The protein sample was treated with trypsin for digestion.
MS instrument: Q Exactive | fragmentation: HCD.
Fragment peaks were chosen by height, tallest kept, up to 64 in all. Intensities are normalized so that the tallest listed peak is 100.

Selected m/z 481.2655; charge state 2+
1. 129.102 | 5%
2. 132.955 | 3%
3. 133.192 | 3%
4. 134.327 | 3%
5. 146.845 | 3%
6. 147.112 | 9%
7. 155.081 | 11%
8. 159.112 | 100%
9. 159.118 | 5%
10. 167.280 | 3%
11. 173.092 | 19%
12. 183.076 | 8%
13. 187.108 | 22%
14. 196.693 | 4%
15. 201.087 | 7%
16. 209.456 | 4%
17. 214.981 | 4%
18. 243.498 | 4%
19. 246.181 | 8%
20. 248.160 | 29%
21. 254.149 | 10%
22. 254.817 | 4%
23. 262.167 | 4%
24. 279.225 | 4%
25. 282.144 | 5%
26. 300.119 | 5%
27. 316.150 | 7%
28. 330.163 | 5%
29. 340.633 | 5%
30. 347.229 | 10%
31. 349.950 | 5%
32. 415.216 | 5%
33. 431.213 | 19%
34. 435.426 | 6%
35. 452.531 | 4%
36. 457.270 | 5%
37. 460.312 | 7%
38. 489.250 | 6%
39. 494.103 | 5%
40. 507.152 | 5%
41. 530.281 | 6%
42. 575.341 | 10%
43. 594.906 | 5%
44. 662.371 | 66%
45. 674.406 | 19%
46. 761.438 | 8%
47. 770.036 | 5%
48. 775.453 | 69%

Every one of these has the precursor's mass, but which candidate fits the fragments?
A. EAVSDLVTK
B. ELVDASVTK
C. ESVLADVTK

Final answer: A, EAVSDLVTK.

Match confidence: near certain
Peaks accounted for:
- y6, 662.37
- y2, 248.16
- a2, 173.09
- y3, 347.23
- y5, 575.34
- y1, 147.11
- b2-H2O, 183.08
- y7, 761.44
- internal SDL, 316.15
- b2, 201.09
- y4, 460.31
- y1-H2O, 129.10
- internal VSDL, 415.22
- b3-H2O, 282.14